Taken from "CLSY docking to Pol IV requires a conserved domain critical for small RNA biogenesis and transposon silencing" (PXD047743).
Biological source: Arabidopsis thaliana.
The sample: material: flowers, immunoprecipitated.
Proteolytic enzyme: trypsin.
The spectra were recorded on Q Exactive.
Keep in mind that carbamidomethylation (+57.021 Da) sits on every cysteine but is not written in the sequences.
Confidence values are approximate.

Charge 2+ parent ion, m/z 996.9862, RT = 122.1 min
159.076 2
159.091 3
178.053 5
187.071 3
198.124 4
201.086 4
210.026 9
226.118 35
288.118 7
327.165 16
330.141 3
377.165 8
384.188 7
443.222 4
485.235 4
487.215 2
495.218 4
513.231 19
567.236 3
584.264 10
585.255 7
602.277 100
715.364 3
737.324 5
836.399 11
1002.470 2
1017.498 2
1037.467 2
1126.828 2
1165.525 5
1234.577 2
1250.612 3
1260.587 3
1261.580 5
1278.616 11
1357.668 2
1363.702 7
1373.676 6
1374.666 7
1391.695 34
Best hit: KDYGSWVSNQLIPQTGEA
Confidence: 0.90
Formula: C88H133N23O30
Calculated mass: 1991.9589 Da
Mass error: -0.5 ppm
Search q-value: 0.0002
Protein match: Cytochrome c oxidase subunit 2 (COX2, P93285)
Measured neutral mass: 1991.958 Da
Ions assigned:
159.076 → internal-TG
159.091 → imm(W)
187.071 → internal-GE
201.086 → y2-H2O
226.118 → b2-H2O
288.118 → internal-TGE
327.165 → internal-PQT
330.141 → internal-SNQ
377.165 → y4
384.188 → internal-PQTG
443.222 → internal-SNQL
487.215 → y5-H2O
513.231 → internal-PQTGE
584.264 → y6-H2O
585.255 → y6-NH3
602.277 → y6
715.364 → y7
737.324 → b6
836.399 → b7
1037.467 → b9
1165.525 → b10
1250.612 → a11
1261.580 → b11-NH3
1278.616 → b11
1363.702 → a12
1373.676 → b12-H2O
1374.666 → b12-NH3
1391.695 → b12